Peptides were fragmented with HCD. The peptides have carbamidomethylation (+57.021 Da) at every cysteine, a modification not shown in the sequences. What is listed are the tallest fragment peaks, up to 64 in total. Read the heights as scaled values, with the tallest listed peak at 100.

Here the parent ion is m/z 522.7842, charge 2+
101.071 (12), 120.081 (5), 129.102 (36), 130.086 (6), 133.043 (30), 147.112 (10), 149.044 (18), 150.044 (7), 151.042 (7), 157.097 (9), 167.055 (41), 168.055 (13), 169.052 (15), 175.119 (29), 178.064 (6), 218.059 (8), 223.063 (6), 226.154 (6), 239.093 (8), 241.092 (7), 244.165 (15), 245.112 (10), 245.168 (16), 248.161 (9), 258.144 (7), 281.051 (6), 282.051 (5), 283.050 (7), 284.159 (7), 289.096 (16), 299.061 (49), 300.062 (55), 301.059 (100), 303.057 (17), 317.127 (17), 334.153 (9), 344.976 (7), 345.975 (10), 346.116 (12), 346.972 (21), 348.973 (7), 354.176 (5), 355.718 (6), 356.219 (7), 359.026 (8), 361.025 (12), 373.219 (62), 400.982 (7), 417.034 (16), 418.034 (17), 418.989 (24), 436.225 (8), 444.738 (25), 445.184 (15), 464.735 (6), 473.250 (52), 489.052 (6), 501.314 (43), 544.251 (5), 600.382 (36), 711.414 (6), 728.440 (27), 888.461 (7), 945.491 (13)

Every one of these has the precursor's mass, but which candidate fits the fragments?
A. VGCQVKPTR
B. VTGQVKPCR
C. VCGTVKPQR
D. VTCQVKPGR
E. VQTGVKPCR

A, which is VGCQVKPTR. Matches (b and y ions) = 12 for A, 5 for B, 5 for C, 3 for D and 4 for E.

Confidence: secure
Marked peaks: {"373.219": "y3", "473.250": "y8 2+", "501.314": "y4", "600.382": "y5", "129.102": "a2", "133.043": "imm(C(cam))", "175.119": "y1", "728.440": "y6", "444.738": "y7 2+", "317.127": "b3", "445.184": "b4", "945.491": "y8", "101.071": "imm(Q)", "346.116": "int GCQ", "157.097": "b2", "436.225": "y7-NH3 2+", "464.735": "y8-NH3 2+", "711.414": "y6-NH3", "355.718": "y6-H2O 2+", "544.251": "b5"}